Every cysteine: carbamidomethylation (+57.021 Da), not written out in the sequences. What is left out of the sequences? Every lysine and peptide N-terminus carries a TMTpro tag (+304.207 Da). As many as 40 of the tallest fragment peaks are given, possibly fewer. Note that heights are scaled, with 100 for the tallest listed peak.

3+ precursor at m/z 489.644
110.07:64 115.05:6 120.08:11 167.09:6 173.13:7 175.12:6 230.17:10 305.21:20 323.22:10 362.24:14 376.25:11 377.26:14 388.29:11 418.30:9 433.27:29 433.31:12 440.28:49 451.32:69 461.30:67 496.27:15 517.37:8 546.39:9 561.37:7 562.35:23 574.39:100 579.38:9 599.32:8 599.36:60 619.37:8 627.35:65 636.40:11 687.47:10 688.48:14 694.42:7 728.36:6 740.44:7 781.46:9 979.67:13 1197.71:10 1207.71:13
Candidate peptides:
- GVLLSGGQK, near certain
Elemental formula: C53[13C]14H117N13[15N]4O18
Theoretical neutral mass: 1465.9114 Da
Explained intensity: 43%
Backbone bonds with an ion: 7 of 8
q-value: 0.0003
Organism: Rattus norvegicus
Measured neutral mass: 1465.910 Da
Ions assigned: 574.39 -> b3; 451.32 -> y1; 461.30 -> b2; 562.35 -> y2-NH3; 305.21 -> tag ion; 362.24 -> b1; 433.31 -> a2; 636.40 -> y3; 687.47 -> b4; 546.39 -> a3; 579.38 -> y2; 619.37 -> y3-NH3; 561.37 -> y2-H2O

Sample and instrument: Material from Rattus norvegicus was analysed. Sample details: material: hippocampus; time: young adult (8 weeks old at start); tmt mix: ethanol gavage and water gavage rats; fraction: 17. The peptides result from digestion with trypsin. The instrument was Q Exactive HF.